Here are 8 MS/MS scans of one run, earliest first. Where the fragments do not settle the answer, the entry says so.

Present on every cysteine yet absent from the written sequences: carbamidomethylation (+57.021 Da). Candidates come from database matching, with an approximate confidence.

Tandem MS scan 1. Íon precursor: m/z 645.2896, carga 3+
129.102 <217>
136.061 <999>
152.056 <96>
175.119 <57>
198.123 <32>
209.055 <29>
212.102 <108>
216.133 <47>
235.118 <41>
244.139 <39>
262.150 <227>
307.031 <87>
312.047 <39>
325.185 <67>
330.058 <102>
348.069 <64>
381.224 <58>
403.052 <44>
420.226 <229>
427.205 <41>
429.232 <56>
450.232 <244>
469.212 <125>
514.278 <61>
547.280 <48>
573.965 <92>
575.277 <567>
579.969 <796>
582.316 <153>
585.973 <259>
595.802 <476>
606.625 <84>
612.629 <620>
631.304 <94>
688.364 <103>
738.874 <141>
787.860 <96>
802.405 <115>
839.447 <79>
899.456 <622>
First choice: SRS(ph)NS(ph)KSKPNLPSESR - 30%; S(ph)RSNS(ph)KSKPNLPSESR - 30%; SRS(ph)NSKS(ph)KPNLPSESR - 15%; S(ph)RSNSKS(ph)KPNLPSESR - 15%
These differ only in where the modification sits.
Organism: Homo sapiens
Labelled peaks for the first candidate:
129.102 <217> (?)
136.061 <999> (?)
152.056 <96> (?)
175.119 <57> (y(1))
198.123 <32> (int. KS-H2O)
209.055 <29> (?)
212.102 <108> (int. PN)
216.133 <47> (int. KS)
235.118 <41> (?)
244.139 <39> (b(2))
262.150 <227> (y(2))
307.031 <87> (?)
312.047 <39> (?)
325.185 <67> (int. PNL)
330.058 <102> (?)
348.069 <64> (?)
381.224 <58> (?)
403.052 <44> (?)
420.226 <229> (?)
427.205 <41> (b(4)-H3PO4)
429.232 <56> (?)
450.232 <244> (y(8)(2+))
469.212 <125> (b(8)-H3PO4(2+))
514.278 <61> (y(9)(2+))
547.280 <48> (?)
573.965 <92> (?)
575.277 <567> (y(5))
579.969 <796> (?)
582.316 <153> (?)
585.973 <259> (?)
595.802 <476> (?)
606.625 <84> (?)
612.629 <620> (prec-H3PO4(3+))
631.304 <94> (b(11)-H3PO4(2+))
688.364 <103> (y(6))
738.874 <141> (?)
787.860 <96> (b(14)-H3PO4(2+))
802.405 <115> (y(7))
839.447 <79> (?)
899.456 <622> (y(8))

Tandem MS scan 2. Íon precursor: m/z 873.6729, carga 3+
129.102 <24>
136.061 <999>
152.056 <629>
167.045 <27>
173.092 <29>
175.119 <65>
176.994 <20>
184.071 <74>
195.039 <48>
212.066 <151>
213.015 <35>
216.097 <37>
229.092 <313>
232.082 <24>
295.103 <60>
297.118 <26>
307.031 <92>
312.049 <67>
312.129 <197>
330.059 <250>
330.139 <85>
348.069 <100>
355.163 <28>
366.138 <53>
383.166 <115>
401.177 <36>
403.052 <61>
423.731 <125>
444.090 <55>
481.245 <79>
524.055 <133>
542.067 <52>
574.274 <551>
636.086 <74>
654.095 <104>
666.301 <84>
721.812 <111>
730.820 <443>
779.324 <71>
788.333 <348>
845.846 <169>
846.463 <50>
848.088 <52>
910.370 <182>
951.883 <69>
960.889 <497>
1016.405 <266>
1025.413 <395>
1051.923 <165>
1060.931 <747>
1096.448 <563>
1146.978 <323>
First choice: NNTAAETEDDES(ph)DGEDRGGGTSGVR - 99%
Matched intensity: 59%
Organism: Homo sapiens
Order not shown by the fragments: A5-D13, G14-E15, R17-V24
Labelled peaks:
129.102 <24> (?)
136.061 <999> (?)
152.056 <629> (?)
167.045 <27> (?)
173.092 <29> (int. TA)
175.119 <65> (y(1))
176.994 <20> (?)
184.071 <74> (?)
195.039 <48> (?)
212.066 <151> (b(2)-NH3)
213.015 <35> (?)
216.097 <37> (int. NT)
229.092 <313> (b(2))
232.082 <24> (?)
295.103 <60> (?)
297.118 <26> (?)
307.031 <92> (?)
312.049 <67> (?)
312.129 <197> (b(3)-H2O)
330.059 <250> (?)
330.139 <85> (b(3))
348.069 <100> (?)
355.163 <28> (?)
366.138 <53> (?)
383.166 <115> (b(4)-H2O)
401.177 <36> (b(4))
403.052 <61> (?)
423.731 <125> (y(9)(2+))
444.090 <55> (?)
481.245 <79> (y(10)(2+))
524.055 <133> (?)
542.067 <52> (?)
574.274 <551> (y(12)(2+))
636.086 <74> (?)
654.095 <104> (?)
666.301 <84> (y(14)-H3PO4(2+))
721.812 <111> (?)
730.820 <443> (y(15)-H3PO4(2+))
779.324 <71> (?)
788.333 <348> (y(16)-H3PO4(2+))
845.846 <169> (y(17)-H3PO4(2+))
846.463 <50> (?)
848.088 <52> (?)
910.370 <182> (y(18)-H3PO4(2+))
951.883 <69> (?)
960.889 <497> (y(19)-H3PO4(2+))
1016.405 <266> (?)
1025.413 <395> (y(20)-H3PO4(2+))
1051.923 <165> (?)
1060.931 <747> (y(21)-H3PO4(2+))
1096.448 <563> (y(22)-H3PO4(2+))
1146.978 <323> (y(23)-H3PO4(2+))

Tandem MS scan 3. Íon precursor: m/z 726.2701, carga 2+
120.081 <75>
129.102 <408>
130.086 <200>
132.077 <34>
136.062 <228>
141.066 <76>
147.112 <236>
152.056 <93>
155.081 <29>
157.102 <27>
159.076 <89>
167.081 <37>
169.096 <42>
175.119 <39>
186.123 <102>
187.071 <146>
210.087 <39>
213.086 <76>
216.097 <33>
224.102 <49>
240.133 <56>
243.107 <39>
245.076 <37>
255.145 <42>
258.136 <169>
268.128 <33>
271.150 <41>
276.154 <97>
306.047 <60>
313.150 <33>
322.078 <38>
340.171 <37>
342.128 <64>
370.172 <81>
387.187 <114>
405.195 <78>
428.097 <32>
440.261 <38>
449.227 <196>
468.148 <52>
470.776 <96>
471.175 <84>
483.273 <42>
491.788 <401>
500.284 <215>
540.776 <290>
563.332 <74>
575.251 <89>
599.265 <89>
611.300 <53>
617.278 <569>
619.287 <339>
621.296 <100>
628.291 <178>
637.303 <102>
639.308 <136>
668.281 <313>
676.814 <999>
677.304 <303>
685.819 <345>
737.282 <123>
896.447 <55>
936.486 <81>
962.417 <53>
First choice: KGS(ph)DS(ph)SIPDEEK - 55%; KGS(ph)DSS(ph)IPDEEK - 40%
These differ only in where the modification sits.
Organism: Homo sapiens
Labelled peaks for the first candidate:
120.081 <75> (?)
129.102 <408> (y(1)-H2O)
130.086 <200> (y(1)-NH3)
132.077 <34> (?)
136.062 <228> (?)
141.066 <76> (?)
147.112 <236> (y(1))
152.056 <93> (?)
155.081 <29> (?)
157.102 <27> (?)
159.076 <89> (?)
167.081 <37> (?)
169.096 <42> (b(2)-NH3)
175.119 <39> (?)
186.123 <102> (b(2))
187.071 <146> (?)
210.087 <39> (?)
213.086 <76> (?)
216.097 <33> (?)
224.102 <49> (?)
240.133 <56> (?)
243.107 <39> (?)
245.076 <37> (?)
255.145 <42> (b(3)-H3PO4)
258.136 <169> (?)
268.128 <33> (?)
271.150 <41> (?)
276.154 <97> (y(2))
306.047 <60> (?)
313.150 <33> (?)
322.078 <38> (?)
340.171 <37> (?)
342.128 <64> (int. PDE)
370.172 <81> (b(4)-H3PO4)
387.187 <114> (y(3)-H2O)
405.195 <78> (y(3))
428.097 <32> (?)
440.261 <38> (?)
449.227 <196> (?)
468.148 <52> (b(4))
470.776 <96> (?)
471.175 <84> (int. PDEE)
483.273 <42> (?)
491.788 <401> (?)
500.284 <215> (?)
540.776 <290> (?)
563.332 <74> (?)
575.251 <89> (?)
599.265 <89> (y(5)-H2O)
611.300 <53> (?)
617.278 <569> (y(5))
619.287 <339> (?)
621.296 <100> (?)
628.291 <178> (?)
637.303 <102> (?)
639.308 <136> (?)
668.281 <313> (?)
676.814 <999> (?)
677.304 <303> (?)
685.819 <345> (?)
737.282 <123> (b(7)-H3PO4)
896.447 <55> (?)
936.486 <81> (?)
962.417 <53> (?)

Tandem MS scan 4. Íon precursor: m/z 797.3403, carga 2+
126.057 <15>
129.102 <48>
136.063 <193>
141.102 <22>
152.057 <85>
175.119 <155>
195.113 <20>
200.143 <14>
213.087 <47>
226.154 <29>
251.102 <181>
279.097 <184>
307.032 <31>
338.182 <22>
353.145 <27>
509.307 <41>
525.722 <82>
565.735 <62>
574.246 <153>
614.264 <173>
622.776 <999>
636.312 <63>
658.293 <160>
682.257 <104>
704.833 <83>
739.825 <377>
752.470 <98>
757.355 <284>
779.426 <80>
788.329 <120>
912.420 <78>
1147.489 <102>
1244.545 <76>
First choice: DYAPPPRDY(ph)TYR - 90%; DYAPPPRDYTY(ph)R - 5%
These differ only in where the modification sits.
Matched intensity: 72%
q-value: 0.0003
Order not shown by the fragments: P6-D8, Y9-T10
Labelled peaks for the first candidate:
126.057 <15> (?)
129.102 <48> (?)
136.063 <193> (?)
141.102 <22> (?)
152.057 <85> (?)
175.119 <155> (y(1))
195.113 <20> (int. PP)
200.143 <14> (?)
213.087 <47> (?)
226.154 <29> (?)
251.102 <181> (a(2))
279.097 <184> (b(2))
307.032 <31> (?)
338.182 <22> (y(2))
353.145 <27> (?)
509.307 <41> (?)
525.722 <82> (y(7)(2+))
565.735 <62> (y(8)-NH3(2+))
574.246 <153> (y(8)(2+))
614.264 <173> (y(9)-NH3(2+))
622.776 <999> (y(9)(2+))
636.312 <63> (?)
658.293 <160> (y(10)(2+))
682.257 <104> (y(4))
704.833 <83> (?)
739.825 <377> (y(11)(2+))
752.470 <98> (?)
757.355 <284> (?)
779.426 <80> (?)
788.329 <120> (prec-H2O(2+))
912.420 <78> (b(8))
1147.489 <102> (y(8))
1244.545 <76> (y(9))

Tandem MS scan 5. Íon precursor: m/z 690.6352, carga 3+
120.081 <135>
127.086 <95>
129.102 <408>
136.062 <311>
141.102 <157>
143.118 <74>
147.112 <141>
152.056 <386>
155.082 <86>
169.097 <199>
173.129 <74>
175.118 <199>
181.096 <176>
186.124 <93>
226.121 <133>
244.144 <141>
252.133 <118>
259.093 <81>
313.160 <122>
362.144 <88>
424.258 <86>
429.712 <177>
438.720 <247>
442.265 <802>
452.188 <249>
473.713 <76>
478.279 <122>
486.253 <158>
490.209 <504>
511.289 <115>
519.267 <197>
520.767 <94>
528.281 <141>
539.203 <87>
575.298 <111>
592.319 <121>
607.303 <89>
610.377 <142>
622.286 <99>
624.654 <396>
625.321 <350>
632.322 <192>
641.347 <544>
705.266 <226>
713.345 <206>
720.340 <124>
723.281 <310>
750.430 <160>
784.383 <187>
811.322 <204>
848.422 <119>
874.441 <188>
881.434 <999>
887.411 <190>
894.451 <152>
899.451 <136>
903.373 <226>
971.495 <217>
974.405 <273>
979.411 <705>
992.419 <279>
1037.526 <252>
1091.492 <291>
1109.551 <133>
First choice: RSS(ph)QPSPTAVPASDS(ph)PPTK - 60%; RS(ph)SQPSPTAVPASDS(ph)PPTK - 30%
These differ only in where the modification sits.
Organism: Homo sapiens
Labelled peaks for the first candidate:
120.081 <135> (?)
127.086 <95> (?)
129.102 <408> (y(1)-H2O)
136.062 <311> (?)
141.102 <157> (int. PA-CO)
143.118 <74> (?)
147.112 <141> (y(1))
152.056 <386> (?)
155.082 <86> (?)
169.097 <199> (int. PA)
173.129 <74> (?)
175.118 <199> (?)
181.096 <176> (?)
186.124 <93> (?)
226.121 <133> (int. QP)
244.144 <141> (?)
252.133 <118> (?)
259.093 <81> (?)
313.160 <122> (b(3)-H3PO4)
362.144 <88> (b(6)(2+))
424.258 <86> (y(4)-H2O)
429.712 <177> (?)
438.720 <247> (?)
442.265 <802> (y(4))
452.188 <249> (b(8)-H2O(2+))
473.713 <76> (?)
478.279 <122> (?)
486.253 <158> (?)
490.209 <504> (y(9)(2+))
511.289 <115> (y(5)-H3PO4)
519.267 <197> (?)
520.767 <94> (?)
528.281 <141> (?)
539.203 <87> (?)
575.298 <111> (?)
592.319 <121> (?)
607.303 <89> (?)
610.377 <142> (?)
622.286 <99> (?)
624.654 <396> (?)
625.321 <350> (y(13)-H3PO4(2+))
632.322 <192> (?)
641.347 <544> (?)
705.266 <226> (b(6)-H2O)
713.345 <206> (y(7)-H3PO4)
720.340 <124> (?)
723.281 <310> (b(6))
750.430 <160> (?)
784.383 <187> (y(8)-H3PO4)
811.322 <204> (y(7))
848.422 <119> (?)
874.441 <188> (?)
881.434 <999> (y(9)-H3PO4)
887.411 <190> (?)
894.451 <152> (?)
899.451 <136> (?)
903.373 <226> (b(8)-H2O)
971.495 <217> (?)
974.405 <273> (b(9)-H2O)
979.411 <705> (y(9))
992.419 <279> (b(9))
1037.526 <252> (?)
1091.492 <291> (b(10))
1109.551 <133> (?)

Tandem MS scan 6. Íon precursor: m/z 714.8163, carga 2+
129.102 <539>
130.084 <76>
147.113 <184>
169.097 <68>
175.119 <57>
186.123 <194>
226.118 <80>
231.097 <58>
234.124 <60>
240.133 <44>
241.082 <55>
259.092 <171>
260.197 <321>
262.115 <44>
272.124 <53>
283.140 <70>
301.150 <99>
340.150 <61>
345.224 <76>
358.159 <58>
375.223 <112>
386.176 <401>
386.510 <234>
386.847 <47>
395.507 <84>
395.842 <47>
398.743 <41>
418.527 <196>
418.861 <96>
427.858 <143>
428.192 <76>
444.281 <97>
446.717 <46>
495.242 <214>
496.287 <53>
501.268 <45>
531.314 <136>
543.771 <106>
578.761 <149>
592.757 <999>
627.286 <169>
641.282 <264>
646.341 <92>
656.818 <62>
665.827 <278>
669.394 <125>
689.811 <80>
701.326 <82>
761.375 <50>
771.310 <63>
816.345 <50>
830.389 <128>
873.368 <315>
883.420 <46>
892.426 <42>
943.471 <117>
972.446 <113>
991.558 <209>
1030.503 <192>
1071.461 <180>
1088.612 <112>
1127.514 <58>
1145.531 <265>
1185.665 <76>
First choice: GKDSLS(ph)DDGVDLK - 98%
Matched intensity: 36%
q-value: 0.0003
Organism: Homo sapiens
Order not shown by the fragments: G1-K2, S4-L5, S6-D7, G9-V10
Labelled peaks:
129.102 <539> (y(1)-H2O)
130.084 <76> (y(1)-NH3)
147.113 <184> (y(1))
169.097 <68> (b(2)-NH3)
175.119 <57> (?)
186.123 <194> (b(2))
226.118 <80> (?)
231.097 <58> (?)
234.124 <60> (?)
240.133 <44> (?)
241.082 <55> (?)
259.092 <171> (?)
260.197 <321> (y(2))
262.115 <44> (?)
272.124 <53> (int. DGV)
283.140 <70> (b(3)-H2O)
301.150 <99> (b(3))
340.150 <61> (?)
345.224 <76> (?)
358.159 <58> (?)
375.223 <112> (y(3))
386.176 <401> (?)
386.510 <234> (?)
386.847 <47> (?)
395.507 <84> (?)
395.842 <47> (?)
398.743 <41> (?)
418.527 <196> (?)
418.861 <96> (?)
427.858 <143> (?)
428.192 <76> (?)
444.281 <97> (?)
446.717 <46> (?)
495.242 <214> (?)
496.287 <53> (?)
501.268 <45> (b(5))
531.314 <136> (y(5))
543.771 <106> (?)
578.761 <149> (?)
592.757 <999> (?)
627.286 <169> (?)
641.282 <264> (?)
646.341 <92> (y(6))
656.818 <62> (?)
665.827 <278> (prec-H3PO4(2+))
669.394 <125> (?)
689.811 <80> (?)
701.326 <82> (?)
761.375 <50> (?)
771.310 <63> (?)
816.345 <50> (?)
830.389 <128> (y(8)-H3PO4)
873.368 <315> (?)
883.420 <46> (?)
892.426 <42> (?)
943.471 <117> (y(9)-H3PO4)
972.446 <113> (?)
991.558 <209> (?)
1030.503 <192> (y(10)-H3PO4)
1071.461 <180> (b(11)-H3PO4)
1088.612 <112> (?)
1127.514 <58> (?)
1145.531 <265> (y(11)-H3PO4)
1185.665 <76> (?)

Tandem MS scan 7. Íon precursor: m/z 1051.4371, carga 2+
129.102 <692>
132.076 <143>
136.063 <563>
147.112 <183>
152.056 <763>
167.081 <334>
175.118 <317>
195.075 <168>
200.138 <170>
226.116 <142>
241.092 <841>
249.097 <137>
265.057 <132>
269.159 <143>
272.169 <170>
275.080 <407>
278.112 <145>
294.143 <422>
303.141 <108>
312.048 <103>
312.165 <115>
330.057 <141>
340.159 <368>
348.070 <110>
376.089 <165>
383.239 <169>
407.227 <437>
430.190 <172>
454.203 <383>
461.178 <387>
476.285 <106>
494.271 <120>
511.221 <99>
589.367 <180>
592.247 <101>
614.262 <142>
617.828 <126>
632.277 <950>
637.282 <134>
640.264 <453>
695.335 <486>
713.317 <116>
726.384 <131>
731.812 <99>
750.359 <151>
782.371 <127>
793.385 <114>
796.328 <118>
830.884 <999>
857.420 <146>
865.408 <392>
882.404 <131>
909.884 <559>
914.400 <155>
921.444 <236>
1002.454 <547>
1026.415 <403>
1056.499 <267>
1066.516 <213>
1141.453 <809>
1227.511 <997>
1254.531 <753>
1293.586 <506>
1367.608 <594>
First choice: NCPS(ph)PVLIDCPHPNCNK - 99%
Matched intensity: 33%
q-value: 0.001
Organism: Homo sapiens
Order not shown by the fragments: N1-C2, P3-S4, P5-V6, C10-H12, P13-N16
Labelled peaks:
129.102 <692> (y(1)-H2O)
132.076 <143> (?)
136.063 <563> (?)
147.112 <183> (y(1))
152.056 <763> (?)
167.081 <334> (?)
175.118 <317> (?)
195.075 <168> (?)
200.138 <170> (?)
226.116 <142> (?)
241.092 <841> (?)
249.097 <137> (?)
265.057 <132> (?)
269.159 <143> (?)
272.169 <170> (?)
275.080 <407> (b(2))
278.112 <145> (?)
294.143 <422> (?)
303.141 <108> (?)
312.048 <103> (?)
312.165 <115> (?)
330.057 <141> (?)
340.159 <368> (?)
348.070 <110> (?)
376.089 <165> (?)
383.239 <169> (?)
407.227 <437> (?)
430.190 <172> (?)
454.203 <383> (?)
461.178 <387> (int. PS(ph)PV)
476.285 <106> (?)
494.271 <120> (?)
511.221 <99> (?)
589.367 <180> (?)
592.247 <101> (?)
614.262 <142> (?)
617.828 <126> (?)
632.277 <950> (y(5))
637.282 <134> (b(6)-H3PO4)
640.264 <453> (?)
695.335 <486> (?)
713.317 <116> (?)
726.384 <131> (?)
731.812 <99> (?)
750.359 <151> (b(7)-H3PO4)
782.371 <127> (y(13)(2+))
793.385 <114> (?)
796.328 <118> (?)
830.884 <999> (?)
857.420 <146> (?)
865.408 <392> (y(15)-H3PO4(2+))
882.404 <131> (?)
909.884 <559> (?)
914.400 <155> (y(15)(2+))
921.444 <236> (?)
1002.454 <547> (prec-H3PO4(2+))
1026.415 <403> (y(8))
1056.499 <267> (?)
1066.516 <213> (?)
1141.453 <809> (y(9))
1227.511 <997> (?)
1254.531 <753> (y(10))
1293.586 <506> (?)
1367.608 <594> (y(11))

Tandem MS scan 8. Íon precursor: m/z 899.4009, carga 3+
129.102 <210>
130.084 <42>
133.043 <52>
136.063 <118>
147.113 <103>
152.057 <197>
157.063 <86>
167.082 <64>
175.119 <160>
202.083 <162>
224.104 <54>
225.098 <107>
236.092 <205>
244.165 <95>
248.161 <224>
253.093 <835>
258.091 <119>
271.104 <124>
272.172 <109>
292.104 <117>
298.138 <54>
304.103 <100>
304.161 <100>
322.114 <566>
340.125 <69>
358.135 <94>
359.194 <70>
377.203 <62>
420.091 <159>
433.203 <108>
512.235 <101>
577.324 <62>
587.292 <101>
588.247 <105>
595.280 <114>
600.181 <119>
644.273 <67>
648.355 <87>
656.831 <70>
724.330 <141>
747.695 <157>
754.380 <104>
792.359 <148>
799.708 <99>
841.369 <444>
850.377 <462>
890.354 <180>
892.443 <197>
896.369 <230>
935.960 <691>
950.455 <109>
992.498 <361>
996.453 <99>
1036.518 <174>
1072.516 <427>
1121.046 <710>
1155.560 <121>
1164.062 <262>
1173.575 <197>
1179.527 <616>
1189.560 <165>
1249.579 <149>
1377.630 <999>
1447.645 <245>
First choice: NSS(ph)SPCISGTTHTLHDSSVASIETK - 55%; NSSS(ph)PCISGTTHTLHDSSVASIETK - 35%; NS(ph)SSPCISGTTHTLHDSSVASIETK - 5%
These differ only in where the modification sits.
Organism: Homo sapiens
Labelled peaks for the first candidate:
129.102 <210> (y(1)-H2O)
130.084 <42> (y(1)-NH3)
133.043 <52> (imm C(cam))
136.063 <118> (?)
147.113 <103> (y(1))
152.057 <197> (?)
157.063 <86> (?)
167.082 <64> (?)
175.119 <160> (?)
202.083 <162> (b(2))
224.104 <54> (?)
225.098 <107> (?)
236.092 <205> (?)
244.165 <95> (?)
248.161 <224> (y(2))
253.093 <835> (?)
258.091 <119> (?)
271.104 <124> (b(3)-H3PO4)
272.172 <109> (?)
292.104 <117> (?)
298.138 <54> (?)
304.103 <100> (?)
304.161 <100> (?)
322.114 <566> (int. HDS-H2O)
340.125 <69> (int. HDS)
358.135 <94> (b(4)-H3PO4)
359.194 <70> (y(3)-H2O)
377.203 <62> (y(3))
420.091 <159> (?)
433.203 <108> (?)
512.235 <101> (?)
577.324 <62> (y(5))
587.292 <101> (y(11)(2+))
588.247 <105> (?)
595.280 <114> (?)
600.181 <119> (?)
644.273 <67> (?)
648.355 <87> (y(6))
656.831 <70> (?)
724.330 <141> (?)
747.695 <157> (?)
754.380 <104> (y(14)-NH3(2+))
792.359 <148> (?)
799.708 <99> (?)
841.369 <444> (?)
850.377 <462> (?)
890.354 <180> (?)
892.443 <197> (y(17)(2+))
896.369 <230> (?)
935.960 <691> (y(18)(2+))
950.455 <109> (?)
992.498 <361> (y(19)(2+))
996.453 <99> (?)
1036.518 <174> (y(10))
1072.516 <427> (y(20)(2+))
1121.046 <710> (y(21)(2+))
1155.560 <121> (y(11)-H2O)
1164.062 <262> (?)
1173.575 <197> (y(11))
1179.527 <616> (?)
1189.560 <165> (?)
1249.579 <149> (?)
1377.630 <999> (?)
1447.645 <245> (?)

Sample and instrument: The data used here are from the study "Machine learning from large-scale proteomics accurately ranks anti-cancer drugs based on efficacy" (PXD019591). The specimen is from Homo sapiens. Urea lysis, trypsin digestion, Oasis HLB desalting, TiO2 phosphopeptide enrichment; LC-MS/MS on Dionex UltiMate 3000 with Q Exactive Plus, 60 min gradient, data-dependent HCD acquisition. Recorded for this sample: material: cancer cell line. Proteins were cut into peptides with trypsin. The experiment used Q Exactive Plus as its mass spectrometer.